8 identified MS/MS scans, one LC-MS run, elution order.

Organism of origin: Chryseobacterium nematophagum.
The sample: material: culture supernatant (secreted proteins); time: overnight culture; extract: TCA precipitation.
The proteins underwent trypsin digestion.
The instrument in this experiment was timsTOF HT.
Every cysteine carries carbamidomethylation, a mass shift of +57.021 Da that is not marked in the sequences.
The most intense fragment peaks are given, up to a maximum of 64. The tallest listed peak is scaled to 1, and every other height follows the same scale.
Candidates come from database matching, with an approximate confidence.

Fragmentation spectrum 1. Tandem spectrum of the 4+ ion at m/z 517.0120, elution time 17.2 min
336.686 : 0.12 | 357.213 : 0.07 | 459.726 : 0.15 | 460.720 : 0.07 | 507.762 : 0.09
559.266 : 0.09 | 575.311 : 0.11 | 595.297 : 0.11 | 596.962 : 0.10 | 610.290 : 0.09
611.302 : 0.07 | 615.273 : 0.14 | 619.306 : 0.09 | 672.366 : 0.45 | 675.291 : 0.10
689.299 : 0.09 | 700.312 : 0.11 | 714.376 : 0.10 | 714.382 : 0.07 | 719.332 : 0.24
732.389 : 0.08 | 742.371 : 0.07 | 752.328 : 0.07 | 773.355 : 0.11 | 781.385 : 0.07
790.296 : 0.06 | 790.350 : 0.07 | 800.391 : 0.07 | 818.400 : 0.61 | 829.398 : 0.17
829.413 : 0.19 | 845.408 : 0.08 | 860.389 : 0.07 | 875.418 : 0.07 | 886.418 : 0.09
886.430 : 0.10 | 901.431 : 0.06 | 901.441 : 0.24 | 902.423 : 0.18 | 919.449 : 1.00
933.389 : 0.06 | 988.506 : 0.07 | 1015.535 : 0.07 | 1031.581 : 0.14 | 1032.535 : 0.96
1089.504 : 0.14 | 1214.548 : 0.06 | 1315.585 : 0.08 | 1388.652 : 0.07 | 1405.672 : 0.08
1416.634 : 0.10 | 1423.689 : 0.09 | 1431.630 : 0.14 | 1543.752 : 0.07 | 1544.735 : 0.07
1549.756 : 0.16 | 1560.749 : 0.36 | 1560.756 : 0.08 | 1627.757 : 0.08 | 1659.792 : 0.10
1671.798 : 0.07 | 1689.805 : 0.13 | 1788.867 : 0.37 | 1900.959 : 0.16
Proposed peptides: {"YIVEHEKGGENHPNSQVK": 0.90}
Chemical formula: C89H137N27O30
Protein: Gfo/Idh/MocA family oxidoreductase (D1632_08420, A0A3M7LC60)
What each peak is:
336.686 : 0.12 y6^2 | 357.213 : 0.07 y3-17 | 459.726 : 0.15 none | 460.720 : 0.07 none | 507.762 : 0.09 none
559.266 : 0.09 none | 575.311 : 0.11 y5 | 595.297 : 0.11 none | 596.962 : 0.10 y16^3 | 610.290 : 0.09 none
611.302 : 0.07 none | 615.273 : 0.14 none | 619.306 : 0.09 none | 672.366 : 0.45 y6 | 675.291 : 0.10 none
689.299 : 0.09 none | 700.312 : 0.11 none | 714.376 : 0.10 none | 714.382 : 0.07 none | 719.332 : 0.24 none
732.389 : 0.08 none | 742.371 : 0.07 none | 752.328 : 0.07 none | 773.355 : 0.11 none | 781.385 : 0.07 none
790.296 : 0.06 none | 790.350 : 0.07 none | 800.391 : 0.07 none | 818.400 : 0.61 none | 829.398 : 0.17 none
829.413 : 0.19 none | 845.408 : 0.08 y15^2 | 860.389 : 0.07 none | 875.418 : 0.07 none | 886.418 : 0.09 y16-17^2
886.430 : 0.10 none | 901.431 : 0.06 b16-18^2 | 901.441 : 0.24 none | 902.423 : 0.18 none | 919.449 : 1.00 none
933.389 : 0.06 none | 988.506 : 0.07 none | 1015.535 : 0.07 none | 1031.581 : 0.14 none | 1032.535 : 0.96 none
1089.504 : 0.14 none | 1214.548 : 0.06 none | 1315.585 : 0.08 none | 1388.652 : 0.07 none | 1405.672 : 0.08 y13-18
1416.634 : 0.10 none | 1423.689 : 0.09 y13 | 1431.630 : 0.14 none | 1543.752 : 0.07 y14-17 | 1544.735 : 0.07 none
1549.756 : 0.16 none | 1560.749 : 0.36 y14 | 1560.756 : 0.08 none | 1627.757 : 0.08 none | 1659.792 : 0.10 none
1671.798 : 0.07 y15-18 | 1689.805 : 0.13 y15 | 1788.867 : 0.37 y16 | 1900.959 : 0.16 none

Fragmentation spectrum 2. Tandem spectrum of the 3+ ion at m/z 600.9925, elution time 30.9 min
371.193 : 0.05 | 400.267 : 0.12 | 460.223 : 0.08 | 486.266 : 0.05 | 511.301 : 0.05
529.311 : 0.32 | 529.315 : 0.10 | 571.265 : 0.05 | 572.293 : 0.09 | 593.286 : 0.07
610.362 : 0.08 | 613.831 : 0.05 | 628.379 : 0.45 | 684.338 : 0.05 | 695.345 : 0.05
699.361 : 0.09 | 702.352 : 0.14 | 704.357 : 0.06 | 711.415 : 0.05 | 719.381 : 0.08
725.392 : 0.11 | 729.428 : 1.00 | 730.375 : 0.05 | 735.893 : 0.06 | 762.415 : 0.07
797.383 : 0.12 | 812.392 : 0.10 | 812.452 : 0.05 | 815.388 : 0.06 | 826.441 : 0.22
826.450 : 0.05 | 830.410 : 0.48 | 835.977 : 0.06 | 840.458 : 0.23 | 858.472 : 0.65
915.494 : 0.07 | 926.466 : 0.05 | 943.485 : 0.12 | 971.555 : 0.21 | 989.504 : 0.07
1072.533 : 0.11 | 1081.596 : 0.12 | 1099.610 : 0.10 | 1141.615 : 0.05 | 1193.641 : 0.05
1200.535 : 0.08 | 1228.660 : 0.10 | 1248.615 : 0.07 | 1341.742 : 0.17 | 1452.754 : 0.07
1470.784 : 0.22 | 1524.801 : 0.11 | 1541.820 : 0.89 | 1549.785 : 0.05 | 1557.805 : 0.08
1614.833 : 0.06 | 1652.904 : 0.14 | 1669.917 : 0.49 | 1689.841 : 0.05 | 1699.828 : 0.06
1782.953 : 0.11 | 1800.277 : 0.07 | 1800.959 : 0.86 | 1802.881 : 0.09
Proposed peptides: {"MKAELEQLETVERPK": 0.99}
Chemical formula: C77H133N21O26S
Protein: Transcription elongation factor GreA (greA, A0A3M7LEQ0)
What each peak is:
371.193 : 0.05 int(LEQ) | 400.267 : 0.12 y3 | 460.223 : 0.08 b4 | 486.266 : 0.05 int(TVER) | 511.301 : 0.05 y4-18
529.311 : 0.32 y4 | 529.315 : 0.10 none | 571.265 : 0.05 none | 572.293 : 0.09 none | 593.286 : 0.07 none
610.362 : 0.08 none | 613.831 : 0.05 none | 628.379 : 0.45 y5 | 684.338 : 0.05 b6-18 | 695.345 : 0.05 none
699.361 : 0.09 none | 702.352 : 0.14 b6 | 704.357 : 0.06 none | 711.415 : 0.05 y6-18 | 719.381 : 0.08 none
725.392 : 0.11 none | 729.428 : 1.00 y6 | 730.375 : 0.05 none | 735.893 : 0.06 y12^2 | 762.415 : 0.07 y13-18^2
797.383 : 0.12 none | 812.392 : 0.10 none | 812.452 : 0.05 none | 815.388 : 0.06 none | 826.441 : 0.22 none
826.450 : 0.05 y14-18^2 | 830.410 : 0.48 b7 | 835.977 : 0.06 none | 840.458 : 0.23 y7-18 | 858.472 : 0.65 y7
915.494 : 0.07 none | 926.466 : 0.05 b8-17 | 943.485 : 0.12 none | 971.555 : 0.21 y8 | 989.504 : 0.07 none
1072.533 : 0.11 b9 | 1081.596 : 0.12 y9-18 | 1099.610 : 0.10 y9 | 1141.615 : 0.05 none | 1193.641 : 0.05 none
1200.535 : 0.08 none | 1228.660 : 0.10 y10 | 1248.615 : 0.07 none | 1341.742 : 0.17 y11 | 1452.754 : 0.07 none
1470.784 : 0.22 y12 | 1524.801 : 0.11 y13-17 | 1541.820 : 0.89 y13 | 1549.785 : 0.05 none | 1557.805 : 0.08 b13
1614.833 : 0.06 none | 1652.904 : 0.14 y14-17 | 1669.917 : 0.49 y14 | 1689.841 : 0.05 none | 1699.828 : 0.06 none
1782.953 : 0.11 none | 1800.277 : 0.07 none | 1800.959 : 0.86 prec | 1802.881 : 0.09 none

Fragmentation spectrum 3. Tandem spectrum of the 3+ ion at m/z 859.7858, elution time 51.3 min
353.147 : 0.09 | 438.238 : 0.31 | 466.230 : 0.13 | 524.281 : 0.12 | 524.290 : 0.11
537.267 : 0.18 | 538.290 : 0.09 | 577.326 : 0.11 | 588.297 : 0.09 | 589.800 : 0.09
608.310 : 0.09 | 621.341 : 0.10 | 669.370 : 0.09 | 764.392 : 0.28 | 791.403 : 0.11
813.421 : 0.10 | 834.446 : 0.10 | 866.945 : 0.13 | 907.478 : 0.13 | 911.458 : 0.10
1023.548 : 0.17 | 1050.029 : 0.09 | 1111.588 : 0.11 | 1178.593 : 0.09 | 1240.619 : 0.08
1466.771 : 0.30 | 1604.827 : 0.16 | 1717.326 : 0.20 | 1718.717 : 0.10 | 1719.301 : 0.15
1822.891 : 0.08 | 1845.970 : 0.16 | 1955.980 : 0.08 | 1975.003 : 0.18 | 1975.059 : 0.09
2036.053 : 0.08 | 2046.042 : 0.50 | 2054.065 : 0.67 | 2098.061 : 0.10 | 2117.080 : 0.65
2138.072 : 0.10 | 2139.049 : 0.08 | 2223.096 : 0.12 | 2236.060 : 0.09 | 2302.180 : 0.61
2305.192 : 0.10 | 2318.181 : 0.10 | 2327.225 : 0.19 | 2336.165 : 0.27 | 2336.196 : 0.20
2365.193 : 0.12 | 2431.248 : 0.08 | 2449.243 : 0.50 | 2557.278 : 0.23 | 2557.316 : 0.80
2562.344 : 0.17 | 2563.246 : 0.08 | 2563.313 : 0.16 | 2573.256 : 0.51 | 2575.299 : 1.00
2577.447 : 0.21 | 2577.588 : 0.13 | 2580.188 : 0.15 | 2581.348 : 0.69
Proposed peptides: {"KFTFPYLVDEGQKIFPQYGATK": 0.90}
Chemical formula: C124H181N27O33
What each peak is:
353.147 : 0.09 none | 438.238 : 0.31 none | 466.230 : 0.13 none | 524.281 : 0.12 none | 524.290 : 0.11 b4
537.267 : 0.18 none | 538.290 : 0.09 none | 577.326 : 0.11 none | 588.297 : 0.09 none | 589.800 : 0.09 none
608.310 : 0.09 none | 621.341 : 0.10 b5 | 669.370 : 0.09 y12^2 | 764.392 : 0.28 y7 | 791.403 : 0.11 y14^2
813.421 : 0.10 none | 834.446 : 0.10 none | 866.945 : 0.13 none | 907.478 : 0.13 b15^2 | 911.458 : 0.10 y8
1023.548 : 0.17 none | 1050.029 : 0.09 none | 1111.588 : 0.11 b9 | 1178.593 : 0.09 none | 1240.619 : 0.08 b10
1466.771 : 0.30 y13 | 1604.827 : 0.16 none | 1717.326 : 0.20 none | 1718.717 : 0.10 none | 1719.301 : 0.15 none
1822.891 : 0.08 none | 1845.970 : 0.16 none | 1955.980 : 0.08 none | 1975.003 : 0.18 none | 1975.059 : 0.09 none
2036.053 : 0.08 y18-18 | 2046.042 : 0.50 none | 2054.065 : 0.67 y18 | 2098.061 : 0.10 none | 2117.080 : 0.65 none
2138.072 : 0.10 none | 2139.049 : 0.08 none | 2223.096 : 0.12 none | 2236.060 : 0.09 none | 2302.180 : 0.61 y20
2305.192 : 0.10 none | 2318.181 : 0.10 none | 2327.225 : 0.19 none | 2336.165 : 0.27 none | 2336.196 : 0.20 none
2365.193 : 0.12 none | 2431.248 : 0.08 b21 | 2449.243 : 0.50 y21 | 2557.278 : 0.23 none | 2557.316 : 0.80 none
2562.344 : 0.17 none | 2563.246 : 0.08 none | 2563.313 : 0.16 none | 2573.256 : 0.51 none | 2575.299 : 1.00 none
2577.447 : 0.21 none | 2577.588 : 0.13 none | 2580.188 : 0.15 none | 2581.348 : 0.69 none

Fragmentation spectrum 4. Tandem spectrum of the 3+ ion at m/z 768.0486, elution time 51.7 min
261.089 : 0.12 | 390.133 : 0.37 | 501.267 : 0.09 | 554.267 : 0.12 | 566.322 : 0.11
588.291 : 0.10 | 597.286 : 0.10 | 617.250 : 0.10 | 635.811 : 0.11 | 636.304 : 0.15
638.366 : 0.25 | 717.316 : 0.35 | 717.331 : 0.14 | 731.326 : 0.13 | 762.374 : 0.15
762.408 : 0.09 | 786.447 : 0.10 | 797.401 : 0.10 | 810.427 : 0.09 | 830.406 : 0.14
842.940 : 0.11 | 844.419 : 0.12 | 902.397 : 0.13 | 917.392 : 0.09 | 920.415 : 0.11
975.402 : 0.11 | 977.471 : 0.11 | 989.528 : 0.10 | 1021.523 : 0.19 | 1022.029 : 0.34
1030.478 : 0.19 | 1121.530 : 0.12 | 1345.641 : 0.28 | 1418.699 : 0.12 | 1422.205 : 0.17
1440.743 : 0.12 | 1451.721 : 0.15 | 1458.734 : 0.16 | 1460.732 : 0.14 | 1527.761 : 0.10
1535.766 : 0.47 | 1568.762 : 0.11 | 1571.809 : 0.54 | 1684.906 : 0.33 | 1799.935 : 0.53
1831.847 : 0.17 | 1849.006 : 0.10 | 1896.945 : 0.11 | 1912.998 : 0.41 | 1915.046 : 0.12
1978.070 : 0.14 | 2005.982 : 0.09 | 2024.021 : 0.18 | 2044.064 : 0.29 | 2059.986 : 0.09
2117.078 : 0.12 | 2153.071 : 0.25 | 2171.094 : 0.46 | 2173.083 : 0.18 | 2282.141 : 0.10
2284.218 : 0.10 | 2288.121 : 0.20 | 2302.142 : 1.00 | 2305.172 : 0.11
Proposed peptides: {"MEELDLILESVKHDM[Oxidation]DAAVK": 0.90}
Chemical formula: C98H164N24O35S2
Protein: Ribosome-recycling factor (frr, A0A3M7TGY0)
What each peak is:
261.089 : 0.12 b2 | 390.133 : 0.37 b3 | 501.267 : 0.09 none | 554.267 : 0.12 none | 566.322 : 0.11 none
588.291 : 0.10 none | 597.286 : 0.10 none | 617.250 : 0.10 none | 635.811 : 0.11 none | 636.304 : 0.15 none
638.366 : 0.25 none | 717.316 : 0.35 none | 717.331 : 0.14 none | 731.326 : 0.13 b6 | 762.374 : 0.15 prec-17^3
762.408 : 0.09 none | 786.447 : 0.10 none | 797.401 : 0.10 none | 810.427 : 0.09 none | 830.406 : 0.14 none
842.940 : 0.11 y15^2 | 844.419 : 0.12 b7 | 902.397 : 0.13 y8 | 917.392 : 0.09 none | 920.415 : 0.11 none
975.402 : 0.11 none | 977.471 : 0.11 none | 989.528 : 0.10 y18-64^2 | 1021.523 : 0.19 y18^2 | 1022.029 : 0.34 y18^2 13C
1030.478 : 0.19 none | 1121.530 : 0.12 none | 1345.641 : 0.28 y12 | 1418.699 : 0.12 none | 1422.205 : 0.17 none
1440.743 : 0.12 y13-18 | 1451.721 : 0.15 none | 1458.734 : 0.16 y13 | 1460.732 : 0.14 none | 1527.761 : 0.10 none
1535.766 : 0.47 none | 1568.762 : 0.11 none | 1571.809 : 0.54 y14 | 1684.906 : 0.33 y15 | 1799.935 : 0.53 y16
1831.847 : 0.17 none | 1849.006 : 0.10 y17-64 | 1896.945 : 0.11 none | 1912.998 : 0.41 y17 | 1915.046 : 0.12 none
1978.070 : 0.14 none | 2005.982 : 0.09 none | 2024.021 : 0.18 y18-18 | 2044.064 : 0.29 none | 2059.986 : 0.09 none
2117.078 : 0.12 none | 2153.071 : 0.25 y19-18 | 2171.094 : 0.46 y19 | 2173.083 : 0.18 none | 2282.141 : 0.10 none
2284.218 : 0.10 none | 2288.121 : 0.20 none | 2302.142 : 1.00 prec | 2305.172 : 0.11 none

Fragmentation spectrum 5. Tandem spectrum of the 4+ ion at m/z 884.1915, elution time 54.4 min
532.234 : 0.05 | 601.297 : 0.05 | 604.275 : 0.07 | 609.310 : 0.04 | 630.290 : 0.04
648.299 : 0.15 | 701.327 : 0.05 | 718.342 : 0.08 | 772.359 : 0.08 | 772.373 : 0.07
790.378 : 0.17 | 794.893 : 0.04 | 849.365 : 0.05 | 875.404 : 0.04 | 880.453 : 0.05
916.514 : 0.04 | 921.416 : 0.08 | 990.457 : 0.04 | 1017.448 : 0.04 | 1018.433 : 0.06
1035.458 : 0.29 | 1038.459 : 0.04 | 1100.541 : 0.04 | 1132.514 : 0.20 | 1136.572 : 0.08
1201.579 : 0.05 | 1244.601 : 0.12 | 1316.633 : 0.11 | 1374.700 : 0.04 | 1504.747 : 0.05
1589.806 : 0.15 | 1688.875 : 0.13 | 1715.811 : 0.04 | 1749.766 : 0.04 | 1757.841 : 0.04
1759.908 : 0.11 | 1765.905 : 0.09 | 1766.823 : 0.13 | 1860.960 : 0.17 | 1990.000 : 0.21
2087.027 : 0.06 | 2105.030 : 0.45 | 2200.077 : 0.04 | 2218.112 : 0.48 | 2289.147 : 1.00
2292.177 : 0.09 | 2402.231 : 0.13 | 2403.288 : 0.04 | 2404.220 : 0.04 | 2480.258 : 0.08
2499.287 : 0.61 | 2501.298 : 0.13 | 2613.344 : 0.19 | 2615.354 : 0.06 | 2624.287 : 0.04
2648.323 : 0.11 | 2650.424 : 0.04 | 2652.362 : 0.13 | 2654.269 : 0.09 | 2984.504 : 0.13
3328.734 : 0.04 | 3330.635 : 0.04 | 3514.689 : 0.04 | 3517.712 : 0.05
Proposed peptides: {"SVSM[Oxidation]QVAAMNPIALDETAVSQETIDKELEIER": 0.90}
Chemical formula: C148H249N39O56S2
Protein: Elongation factor Ts (tsf, A0A3M7L7Q4)
What each peak is:
532.234 : 0.05 none | 601.297 : 0.05 none | 604.275 : 0.07 none | 609.310 : 0.04 none | 630.290 : 0.04 b6-18
648.299 : 0.15 b6 | 701.327 : 0.05 b7-18 | 718.342 : 0.08 none | 772.359 : 0.08 b8-18 | 772.373 : 0.07 none
790.378 : 0.17 b8 | 794.893 : 0.04 none | 849.365 : 0.05 none | 875.404 : 0.04 none | 880.453 : 0.05 y15^2
916.514 : 0.04 y7 | 921.416 : 0.08 b9 | 990.457 : 0.04 none | 1017.448 : 0.04 b10-18 | 1018.433 : 0.06 b10-17
1035.458 : 0.29 b10 | 1038.459 : 0.04 none | 1100.541 : 0.04 y19-18^2 | 1132.514 : 0.20 b11 | 1136.572 : 0.08 y20-17^2
1201.579 : 0.05 none | 1244.601 : 0.12 none | 1316.633 : 0.11 b13 | 1374.700 : 0.04 y11 | 1504.747 : 0.05 none
1589.806 : 0.15 y13 | 1688.875 : 0.13 y14 | 1715.811 : 0.04 none | 1749.766 : 0.04 none | 1757.841 : 0.04 none
1759.908 : 0.11 y15 | 1765.905 : 0.09 none | 1766.823 : 0.13 none | 1860.960 : 0.17 y16 | 1990.000 : 0.21 y17
2087.027 : 0.06 y18-18 | 2105.030 : 0.45 y18 | 2200.077 : 0.04 y19-18 | 2218.112 : 0.48 y19 | 2289.147 : 1.00 y20
2292.177 : 0.09 none | 2402.231 : 0.13 y21 | 2403.288 : 0.04 none | 2404.220 : 0.04 none | 2480.258 : 0.08 none
2499.287 : 0.61 y22 | 2501.298 : 0.13 none | 2613.344 : 0.19 y23 | 2615.354 : 0.06 none | 2624.287 : 0.04 none
2648.323 : 0.11 none | 2650.424 : 0.04 none | 2652.362 : 0.13 none | 2654.269 : 0.09 none | 2984.504 : 0.13 none
3328.734 : 0.04 none | 3330.635 : 0.04 y30-17 | 3514.689 : 0.04 none | 3517.712 : 0.05 none

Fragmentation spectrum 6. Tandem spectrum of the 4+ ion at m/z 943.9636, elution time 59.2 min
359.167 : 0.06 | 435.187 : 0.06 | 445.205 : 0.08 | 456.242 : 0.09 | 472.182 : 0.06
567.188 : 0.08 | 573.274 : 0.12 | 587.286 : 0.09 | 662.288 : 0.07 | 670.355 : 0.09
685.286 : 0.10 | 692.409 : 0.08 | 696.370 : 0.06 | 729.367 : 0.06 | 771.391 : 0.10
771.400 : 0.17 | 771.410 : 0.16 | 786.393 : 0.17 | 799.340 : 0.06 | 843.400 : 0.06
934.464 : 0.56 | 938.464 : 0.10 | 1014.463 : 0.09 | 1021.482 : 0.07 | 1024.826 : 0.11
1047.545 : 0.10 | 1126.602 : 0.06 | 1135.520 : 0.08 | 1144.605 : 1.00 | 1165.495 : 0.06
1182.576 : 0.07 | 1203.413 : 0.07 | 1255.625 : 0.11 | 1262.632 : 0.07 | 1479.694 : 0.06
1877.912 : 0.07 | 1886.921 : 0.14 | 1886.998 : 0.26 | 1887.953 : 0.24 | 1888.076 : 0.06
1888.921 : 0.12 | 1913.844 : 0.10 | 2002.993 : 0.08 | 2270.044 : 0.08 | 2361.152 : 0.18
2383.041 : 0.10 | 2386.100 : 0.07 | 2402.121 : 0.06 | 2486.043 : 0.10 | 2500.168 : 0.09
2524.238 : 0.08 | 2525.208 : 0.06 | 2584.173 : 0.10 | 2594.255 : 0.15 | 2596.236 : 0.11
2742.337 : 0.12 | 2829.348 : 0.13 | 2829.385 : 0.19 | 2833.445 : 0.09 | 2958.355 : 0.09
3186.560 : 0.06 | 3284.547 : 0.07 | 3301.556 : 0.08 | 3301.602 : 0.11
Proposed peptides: {"VEMLNDLESFAYGM[Oxidation]GLLKDEDLEPIYTSGHLEK": 0.90}
Chemical formula: C167H258N38O57S2
What each peak is:
359.167 : 0.06 none | 435.187 : 0.06 int(ESFA) | 445.205 : 0.08 none | 456.242 : 0.09 none | 472.182 : 0.06 none
567.188 : 0.08 none | 573.274 : 0.12 none | 587.286 : 0.09 b5 | 662.288 : 0.07 none | 670.355 : 0.09 y6
685.286 : 0.10 b6-17 | 692.409 : 0.08 none | 696.370 : 0.06 none | 729.367 : 0.06 none | 771.391 : 0.10 none
771.400 : 0.17 y7 | 771.410 : 0.16 none | 786.393 : 0.17 none | 799.340 : 0.06 none | 843.400 : 0.06 none
934.464 : 0.56 y8 | 938.464 : 0.10 none | 1014.463 : 0.09 b9-17 | 1021.482 : 0.07 none | 1024.826 : 0.11 none
1047.545 : 0.10 y9 | 1126.602 : 0.06 y10-18 | 1135.520 : 0.08 none | 1144.605 : 1.00 y10 | 1165.495 : 0.06 none
1182.576 : 0.07 none | 1203.413 : 0.07 none | 1255.625 : 0.11 y11-18 | 1262.632 : 0.07 y22^2 | 1479.694 : 0.06 y26^2
1877.912 : 0.07 none | 1886.921 : 0.14 none | 1886.998 : 0.26 none | 1887.953 : 0.24 none | 1888.076 : 0.06 none
1888.921 : 0.12 none | 1913.844 : 0.10 none | 2002.993 : 0.08 none | 2270.044 : 0.08 none | 2361.152 : 0.18 y21
2383.041 : 0.10 none | 2386.100 : 0.07 none | 2402.121 : 0.06 none | 2486.043 : 0.10 none | 2500.168 : 0.09 b22
2524.238 : 0.08 y22 | 2525.208 : 0.06 none | 2584.173 : 0.10 none | 2594.255 : 0.15 none | 2596.236 : 0.11 none
2742.337 : 0.12 y24 | 2829.348 : 0.13 y25 | 2829.385 : 0.19 none | 2833.445 : 0.09 none | 2958.355 : 0.09 y26
3186.560 : 0.06 y28 | 3284.547 : 0.07 none | 3301.556 : 0.08 none | 3301.602 : 0.11 none

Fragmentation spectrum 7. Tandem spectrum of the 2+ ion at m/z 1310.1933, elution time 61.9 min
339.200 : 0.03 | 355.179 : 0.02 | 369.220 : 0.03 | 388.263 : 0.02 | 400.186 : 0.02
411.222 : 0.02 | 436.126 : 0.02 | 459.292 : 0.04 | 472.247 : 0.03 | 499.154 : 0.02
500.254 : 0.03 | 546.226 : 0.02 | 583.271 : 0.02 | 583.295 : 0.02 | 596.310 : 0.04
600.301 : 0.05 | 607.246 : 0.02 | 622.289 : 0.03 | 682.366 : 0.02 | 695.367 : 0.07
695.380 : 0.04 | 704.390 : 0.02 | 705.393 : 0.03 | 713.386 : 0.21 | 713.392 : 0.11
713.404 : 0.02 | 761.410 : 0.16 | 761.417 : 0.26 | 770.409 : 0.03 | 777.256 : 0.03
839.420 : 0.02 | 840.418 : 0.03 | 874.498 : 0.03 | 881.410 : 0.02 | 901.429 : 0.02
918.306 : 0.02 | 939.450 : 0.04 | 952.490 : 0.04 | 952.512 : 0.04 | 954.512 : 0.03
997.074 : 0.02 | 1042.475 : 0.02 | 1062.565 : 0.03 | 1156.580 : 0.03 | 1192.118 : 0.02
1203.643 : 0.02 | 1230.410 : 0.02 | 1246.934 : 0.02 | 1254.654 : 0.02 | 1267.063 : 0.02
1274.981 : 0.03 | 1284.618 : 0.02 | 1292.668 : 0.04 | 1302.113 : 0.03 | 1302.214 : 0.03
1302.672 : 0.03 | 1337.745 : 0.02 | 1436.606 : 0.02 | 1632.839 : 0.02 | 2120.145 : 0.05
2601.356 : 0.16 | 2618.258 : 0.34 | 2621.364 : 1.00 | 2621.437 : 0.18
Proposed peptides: {"VDANVTIGSIADQYINAIGGSTALQK": 0.90}
Chemical formula: C113H187N31O40
Protein: Insulinase family protein (D1632_15190, A0A3M7L815)
What each peak is:
339.200 : 0.03 none | 355.179 : 0.02 none | 369.220 : 0.03 none | 388.263 : 0.02 y3 | 400.186 : 0.02 b4
411.222 : 0.02 none | 436.126 : 0.02 none | 459.292 : 0.04 y4 | 472.247 : 0.03 none | 499.154 : 0.02 none
500.254 : 0.03 none | 546.226 : 0.02 none | 583.271 : 0.02 b6-17 | 583.295 : 0.02 none | 596.310 : 0.04 none
600.301 : 0.05 b6 | 607.246 : 0.02 none | 622.289 : 0.03 none | 682.366 : 0.02 none | 695.367 : 0.07 b7-18
695.380 : 0.04 none | 704.390 : 0.02 y7 | 705.393 : 0.03 none | 713.386 : 0.21 b7 | 713.392 : 0.11 none
713.404 : 0.02 none | 761.410 : 0.16 none | 761.417 : 0.26 y8 | 770.409 : 0.03 b8 | 777.256 : 0.03 none
839.420 : 0.02 b9-18 | 840.418 : 0.03 b9-17 | 874.498 : 0.03 y9 | 881.410 : 0.02 none | 901.429 : 0.02 none
918.306 : 0.02 none | 939.450 : 0.04 none | 952.490 : 0.04 none | 952.512 : 0.04 b10-18 | 954.512 : 0.03 none
997.074 : 0.02 none | 1042.475 : 0.02 none | 1062.565 : 0.03 none | 1156.580 : 0.03 b12 | 1192.118 : 0.02 none
1203.643 : 0.02 none | 1230.410 : 0.02 none | 1246.934 : 0.02 none | 1254.654 : 0.02 none | 1267.063 : 0.02 none
1274.981 : 0.03 none | 1284.618 : 0.02 b13 | 1292.668 : 0.04 none | 1302.113 : 0.03 none | 1302.214 : 0.03 none
1302.672 : 0.03 none | 1337.745 : 0.02 none | 1436.606 : 0.02 none | 1632.839 : 0.02 y16-17 | 2120.145 : 0.05 none
2601.356 : 0.16 none | 2618.258 : 0.34 none | 2621.364 : 1.00 none | 2621.437 : 0.18 none

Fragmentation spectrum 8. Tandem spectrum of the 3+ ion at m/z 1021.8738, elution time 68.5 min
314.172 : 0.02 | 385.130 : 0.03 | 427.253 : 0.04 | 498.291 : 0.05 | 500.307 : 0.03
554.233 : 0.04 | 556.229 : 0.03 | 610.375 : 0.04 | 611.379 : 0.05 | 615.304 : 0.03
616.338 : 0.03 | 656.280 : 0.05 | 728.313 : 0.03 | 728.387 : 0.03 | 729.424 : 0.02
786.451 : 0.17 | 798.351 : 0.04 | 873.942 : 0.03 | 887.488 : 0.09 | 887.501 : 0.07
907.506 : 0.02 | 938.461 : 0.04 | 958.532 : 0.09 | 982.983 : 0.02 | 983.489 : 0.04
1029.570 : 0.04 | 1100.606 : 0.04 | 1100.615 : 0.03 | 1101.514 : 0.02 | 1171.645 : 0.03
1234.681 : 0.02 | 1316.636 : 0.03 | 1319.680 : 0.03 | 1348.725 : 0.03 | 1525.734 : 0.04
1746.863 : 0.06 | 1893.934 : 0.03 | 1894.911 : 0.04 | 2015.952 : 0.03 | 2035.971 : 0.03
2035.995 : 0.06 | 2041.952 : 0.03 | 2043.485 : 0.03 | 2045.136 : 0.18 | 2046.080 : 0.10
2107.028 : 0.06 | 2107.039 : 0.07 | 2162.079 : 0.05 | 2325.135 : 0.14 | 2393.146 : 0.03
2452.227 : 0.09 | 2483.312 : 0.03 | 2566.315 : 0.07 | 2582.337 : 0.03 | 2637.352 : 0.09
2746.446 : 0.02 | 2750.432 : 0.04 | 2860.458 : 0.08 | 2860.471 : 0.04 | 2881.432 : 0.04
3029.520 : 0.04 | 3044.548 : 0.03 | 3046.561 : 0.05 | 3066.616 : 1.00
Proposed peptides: {"LAEIALKYDIVVISDEVYREYVYDGK": 0.90}
Chemical formula: C142H219N31O44
What each peak is:
314.172 : 0.02 b3 | 385.130 : 0.03 none | 427.253 : 0.04 b4 | 498.291 : 0.05 b5 | 500.307 : 0.03 none
554.233 : 0.04 none | 556.229 : 0.03 none | 610.375 : 0.04 none | 611.379 : 0.05 b6 | 615.304 : 0.03 none
616.338 : 0.03 none | 656.280 : 0.05 none | 728.313 : 0.03 none | 728.387 : 0.03 none | 729.424 : 0.02 none
786.451 : 0.17 none | 798.351 : 0.04 none | 873.942 : 0.03 none | 887.488 : 0.09 none | 887.501 : 0.07 none
907.506 : 0.02 none | 938.461 : 0.04 none | 958.532 : 0.09 none | 982.983 : 0.02 none | 983.489 : 0.04 none
1029.570 : 0.04 none | 1100.606 : 0.04 none | 1100.615 : 0.03 none | 1101.514 : 0.02 none | 1171.645 : 0.03 none
1234.681 : 0.02 none | 1316.636 : 0.03 none | 1319.680 : 0.03 none | 1348.725 : 0.03 none | 1525.734 : 0.04 none
1746.863 : 0.06 none | 1893.934 : 0.03 none | 1894.911 : 0.04 none | 2015.952 : 0.03 none | 2035.971 : 0.03 none
2035.995 : 0.06 none | 2041.952 : 0.03 none | 2043.485 : 0.03 none | 2045.136 : 0.18 none | 2046.080 : 0.10 none
2107.028 : 0.06 none | 2107.039 : 0.07 none | 2162.079 : 0.05 y18 | 2325.135 : 0.14 y19 | 2393.146 : 0.03 none
2452.227 : 0.09 none | 2483.312 : 0.03 b21 | 2566.315 : 0.07 y21 | 2582.337 : 0.03 none | 2637.352 : 0.09 y22
2746.446 : 0.02 none | 2750.432 : 0.04 y23 | 2860.458 : 0.08 none | 2860.471 : 0.04 b24 | 2881.432 : 0.04 none
3029.520 : 0.04 none | 3044.548 : 0.03 none | 3046.561 : 0.05 none | 3066.616 : 1.00 none